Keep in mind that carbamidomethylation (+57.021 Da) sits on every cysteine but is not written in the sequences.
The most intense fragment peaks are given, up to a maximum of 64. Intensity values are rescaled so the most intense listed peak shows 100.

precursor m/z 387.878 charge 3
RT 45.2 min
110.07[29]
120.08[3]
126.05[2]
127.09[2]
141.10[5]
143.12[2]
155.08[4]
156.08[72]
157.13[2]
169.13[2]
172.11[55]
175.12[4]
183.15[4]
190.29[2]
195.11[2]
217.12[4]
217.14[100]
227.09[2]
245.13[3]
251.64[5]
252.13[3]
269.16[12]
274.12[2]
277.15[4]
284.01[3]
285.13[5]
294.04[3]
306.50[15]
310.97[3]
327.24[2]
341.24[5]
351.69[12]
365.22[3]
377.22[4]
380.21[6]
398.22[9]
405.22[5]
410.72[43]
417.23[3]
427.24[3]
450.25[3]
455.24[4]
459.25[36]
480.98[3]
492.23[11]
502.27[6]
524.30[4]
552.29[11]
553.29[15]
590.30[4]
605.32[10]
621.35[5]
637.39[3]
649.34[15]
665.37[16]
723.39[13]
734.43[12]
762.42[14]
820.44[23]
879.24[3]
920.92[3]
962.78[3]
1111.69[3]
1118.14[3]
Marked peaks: y1 156.08, y2 269.16, y4 553.29, y4 2+ 277.15, y6 723.39, y7 820.44, y7 2+ 410.72, y8 2+ 459.25, y8 3+ 306.50, b2 245.13, y3-H2O 398.22, a2 217.14, internal PG-CO 127.09, internal PG 155.08, internal PP 195.11, internal PPG 252.13, internal HF 285.13, internal IPPG 365.22, internal PGIH 405.22, internal GIHF 455.24, internal PPGIH 502.27, internal PGIHF 552.29, internal PPGIHF 649.34, internal PGIHFL 665.37, imm. H 110.07, imm. F 120.08
Best candidate: MIPPGIHFLH, 99%
Calculated monoisotopic mass: 1160.6165 Da; From protein: Protein AAR2 homolog (AAR2, Q9Y312); Species: Homo sapiens; Observed mass: 1160.612 Da; Order not shown by the fragments: M1-I2, G5-I6, H7-F8

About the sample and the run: Source species: Homo sapiens. Method used for fragmentation: HCD.